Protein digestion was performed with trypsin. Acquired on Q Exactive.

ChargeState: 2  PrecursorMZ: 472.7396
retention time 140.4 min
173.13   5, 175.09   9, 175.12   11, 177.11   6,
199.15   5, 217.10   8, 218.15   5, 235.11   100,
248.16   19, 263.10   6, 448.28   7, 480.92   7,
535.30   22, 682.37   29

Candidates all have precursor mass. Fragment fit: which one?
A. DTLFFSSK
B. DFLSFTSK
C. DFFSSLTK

It's C: DFFSSLTK. Matches (b and y ions) = 0 for A, 2 for B and 5 for C.

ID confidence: 0.99
Fragment ions: 248.16 y2, 448.28 y4, 535.30 y5, 682.37 y6, 263.10 b2, 235.11 a2